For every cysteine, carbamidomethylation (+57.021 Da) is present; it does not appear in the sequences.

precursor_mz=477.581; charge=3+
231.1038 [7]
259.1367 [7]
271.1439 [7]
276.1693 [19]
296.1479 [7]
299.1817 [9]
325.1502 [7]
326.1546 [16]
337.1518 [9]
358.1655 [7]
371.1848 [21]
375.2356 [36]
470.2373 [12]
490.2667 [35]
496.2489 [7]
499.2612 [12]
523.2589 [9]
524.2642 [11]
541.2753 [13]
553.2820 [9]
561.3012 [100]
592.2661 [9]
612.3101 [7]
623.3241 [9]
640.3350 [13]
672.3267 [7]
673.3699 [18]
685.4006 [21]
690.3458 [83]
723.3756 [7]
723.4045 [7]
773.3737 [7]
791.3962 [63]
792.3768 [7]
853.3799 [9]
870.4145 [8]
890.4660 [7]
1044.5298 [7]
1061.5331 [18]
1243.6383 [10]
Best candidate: AVAQGNVTEADVTR (99%)
Molecular formula: C58H99N19O23
Calculated monoisotopic mass: 1429.7161 Da
Intensity explained: 65%
Cleavages seen: 8 of 13
Residues the ladder does not order: A1-Q4, G5-N6, T13-R14
Peak identities:
  276.1693 y(2) +TR
  375.2356 y(3) +V
  490.2667 y(4) +D
  561.3012 y(5) +A
  690.3458 y(6) +E
  791.3962 y(7) +T
  890.4660 y(8) +V
  1061.5331 y(10) +GN
  541.2753 b(6)
  640.3350 b(7) +V
  259.1367 y(2)-NH3
  672.3267 y(6)-H2O
  773.3737 y(7)-H2O
  523.2589 b(6)-H2O
  623.3241 b(7)-NH3
  723.3756 b(8)-H2O
  271.1439 int. GNV

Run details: The material is from Xenopus laevis. Formaldehyde cross-linked nuclei, sonication, immunoprecipitation with anti-Plk1 or pre-immune serum on protein A Sepharose, short SDS-PAGE, in-gel trypsin digestion; nanoRSLC C18 75 cm, 180 min gradient, TripleTOF 4600, DDA top 20 CID. Sample conditions: material: chromatin immunoprecipitate from sperm nuclei replicated in egg extract; extract: formaldehyde cross-linked chromatin immunoprecipitation, in-gel tryptic digest. The digest was prepared with trypsin. Tandem mass spectra were obtained on TripleTOF 4600.